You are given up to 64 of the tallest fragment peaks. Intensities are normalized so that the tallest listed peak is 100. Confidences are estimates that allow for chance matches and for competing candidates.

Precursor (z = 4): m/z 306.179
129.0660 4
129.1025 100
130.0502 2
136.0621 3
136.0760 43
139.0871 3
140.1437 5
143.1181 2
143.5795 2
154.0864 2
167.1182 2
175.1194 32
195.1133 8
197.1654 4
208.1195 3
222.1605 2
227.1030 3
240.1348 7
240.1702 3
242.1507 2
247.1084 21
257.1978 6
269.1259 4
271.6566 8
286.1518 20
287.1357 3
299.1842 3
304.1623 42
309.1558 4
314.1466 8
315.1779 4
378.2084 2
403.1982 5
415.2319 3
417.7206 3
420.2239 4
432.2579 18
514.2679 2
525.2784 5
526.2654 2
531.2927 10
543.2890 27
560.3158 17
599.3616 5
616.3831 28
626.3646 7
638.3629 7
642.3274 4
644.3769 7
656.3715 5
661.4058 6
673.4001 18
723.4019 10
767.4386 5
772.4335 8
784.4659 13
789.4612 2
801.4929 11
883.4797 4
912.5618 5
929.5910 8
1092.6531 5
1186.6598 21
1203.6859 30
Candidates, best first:
1) EYKKIQKER | 99%
Mods: none; Elemental formula: C54H92N16O16; Calculated monoisotopic mass: 1220.6877 Da; Share of listed intensity explained: 49%; Cleavages seen: 8 of 8; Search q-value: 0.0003; Protein match: E3 ubiquitin-protein ligase RBBP6 (RBBP6, Q7Z6E9); Protein positions: 671-679; Precursor neutral mass: 1220.687 Da; Stretches of unproven order: none
Peak identities: 136.0760 = immonium Y; 143.5795 = y2-H2O++; 175.1194 = y1; 208.1195 = y3-NH3++; 242.1507 = int IQ; 257.1978 = int KK; 271.6566 = y4-H2O++; 286.1518 = y2-H2O; 287.1357 = y2-NH3; 304.1623 = y2; 403.1982 = b3-H2O; 415.2319 = y3-NH3; 432.2579 = y3; 531.2927 = b4-H2O; 543.2890 = y4-NH3; 560.3158 = y4; 644.3769 = b5-H2O; 656.3715 = y5-NH3; 673.4001 = y5; 772.4335 = b6-H2O; 784.4659 = y6-NH3; 801.4929 = y6; 912.5618 = y7-NH3; 929.5910 = y7; 1092.6531 = y8

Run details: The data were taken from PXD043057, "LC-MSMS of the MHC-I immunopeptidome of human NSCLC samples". The sample was sourced from Homo sapiens. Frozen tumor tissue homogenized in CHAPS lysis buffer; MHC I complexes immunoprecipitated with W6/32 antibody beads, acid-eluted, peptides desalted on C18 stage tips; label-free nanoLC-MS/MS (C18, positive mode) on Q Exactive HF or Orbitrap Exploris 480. The sample: material: lung tumor tissue; clinical group: non-small cell lung carcinoma; extract: MHC class I immunoprecipitation (W6/32), eluted peptides. Prep note: protease digestion skipped.